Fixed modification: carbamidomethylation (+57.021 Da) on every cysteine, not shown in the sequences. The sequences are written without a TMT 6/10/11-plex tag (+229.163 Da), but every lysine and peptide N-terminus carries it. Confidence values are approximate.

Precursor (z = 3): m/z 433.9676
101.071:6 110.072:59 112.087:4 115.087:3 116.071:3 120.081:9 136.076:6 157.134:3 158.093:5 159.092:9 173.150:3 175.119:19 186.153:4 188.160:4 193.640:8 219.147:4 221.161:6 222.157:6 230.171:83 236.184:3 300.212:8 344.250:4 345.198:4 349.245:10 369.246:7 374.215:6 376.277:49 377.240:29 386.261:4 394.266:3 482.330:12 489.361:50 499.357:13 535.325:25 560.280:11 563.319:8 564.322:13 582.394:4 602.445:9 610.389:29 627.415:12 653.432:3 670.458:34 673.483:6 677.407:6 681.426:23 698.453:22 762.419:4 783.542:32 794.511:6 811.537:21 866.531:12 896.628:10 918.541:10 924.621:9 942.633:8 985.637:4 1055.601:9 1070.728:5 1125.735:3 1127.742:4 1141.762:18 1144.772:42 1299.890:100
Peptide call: RLQALLK (70%); or RIQALLK (25%); or RLQAIIK (5%)
The I/L forms fit the peaks equally well.
Precursor neutral mass: 1298.881 Da
Interpreted peaks for the leading candidate:
imm Q: 101.071
imm R-17: 112.087
b1^2+: 193.640
tag ion: 230.171
y1: 376.277
b2-17: 482.330
y2: 489.361
b2: 499.357
y3: 602.445
b3-17: 610.389
b3: 627.415
a4: 670.458
y4: 673.483
b4-17: 681.426
b4: 698.453
a5: 783.542
b5-17: 794.511
b5: 811.537
a6: 896.628
b6: 924.621
precursor: 1299.890

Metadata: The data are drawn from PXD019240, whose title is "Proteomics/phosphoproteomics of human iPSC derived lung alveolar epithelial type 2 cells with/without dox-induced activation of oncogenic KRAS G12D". Source species: Homo sapiens. Proteins were proteolysed with trypsin. The instrument in this experiment was Q Exactive HF-X. Note that fragments of known charge are reported as if singly charged.